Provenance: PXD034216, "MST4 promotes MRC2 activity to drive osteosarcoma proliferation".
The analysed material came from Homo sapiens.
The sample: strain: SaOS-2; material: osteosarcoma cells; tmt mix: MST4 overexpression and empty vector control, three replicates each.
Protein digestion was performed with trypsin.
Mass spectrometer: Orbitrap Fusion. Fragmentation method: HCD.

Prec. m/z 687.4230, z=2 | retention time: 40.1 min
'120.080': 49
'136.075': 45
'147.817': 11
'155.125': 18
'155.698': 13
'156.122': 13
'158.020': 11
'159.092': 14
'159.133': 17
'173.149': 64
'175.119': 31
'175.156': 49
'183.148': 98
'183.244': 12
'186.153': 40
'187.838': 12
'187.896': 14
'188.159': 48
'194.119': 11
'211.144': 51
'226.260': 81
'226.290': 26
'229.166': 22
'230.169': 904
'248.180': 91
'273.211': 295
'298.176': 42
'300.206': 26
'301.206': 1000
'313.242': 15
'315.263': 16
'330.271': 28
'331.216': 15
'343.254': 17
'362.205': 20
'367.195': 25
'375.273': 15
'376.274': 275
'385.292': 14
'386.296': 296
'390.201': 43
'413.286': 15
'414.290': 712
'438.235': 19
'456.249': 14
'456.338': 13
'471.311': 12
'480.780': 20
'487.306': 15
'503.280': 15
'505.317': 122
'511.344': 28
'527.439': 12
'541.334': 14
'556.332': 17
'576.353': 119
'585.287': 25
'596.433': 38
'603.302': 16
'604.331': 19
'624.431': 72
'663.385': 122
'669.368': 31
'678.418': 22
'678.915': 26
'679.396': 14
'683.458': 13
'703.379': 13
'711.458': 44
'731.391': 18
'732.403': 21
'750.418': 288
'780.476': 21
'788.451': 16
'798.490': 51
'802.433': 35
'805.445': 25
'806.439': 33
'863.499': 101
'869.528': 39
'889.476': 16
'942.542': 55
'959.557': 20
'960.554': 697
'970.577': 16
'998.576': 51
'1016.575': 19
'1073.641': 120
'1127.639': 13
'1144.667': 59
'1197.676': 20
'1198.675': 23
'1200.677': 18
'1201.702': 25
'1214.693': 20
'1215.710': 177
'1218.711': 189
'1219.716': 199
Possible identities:
1. [TMT6plex]-ALPLSSAEK[TMT6plex] | secure
Modifications: a TMT 6/10/11-plex tag on the N-terminus and a TMT 6/10/11-plex tag on K9; Chemical formula: C56[13C]8H110N12[15N]2O18; Monoisotopic mass: 1372.8332 Da; Backbone bonds with an ion: 8 of 8; Source protein: Endoribonuclease Dicer (DICER1, Q9UPY3); Organism: Homo sapiens; Precursor neutral mass: 1372.831 Da
Assigned peaks: 183.148 (int. LP-CO), 211.144 (int. LP), 230.169 (intact tag), 273.211 (a1), 298.176 (int. PLS), 301.206 (b1), 367.195 (y5-NH3++), 376.274 (y1), 386.296 (a2), 414.290 (b2), 480.780 (y7++), 487.306 (y2-H2O), 505.317 (y2), 511.344 (b3), 576.353 (y3), 585.287 (int. PLSSAE), 596.433 (a4), 624.431 (b4), 663.385 (y4), 678.418 (precursor-H2O++), 678.915 (precursor-NH3++), 683.458 (a5), 711.458 (b5), 732.403 (y5-H2O), 750.418 (y5), 780.476 (b6-H2O), 798.490 (b6), 863.499 (y6), 869.528 (b7), 942.542 (y7-H2O), 960.554 (y7), 970.577 (a8), 998.576 (b8), 1073.641 (y8)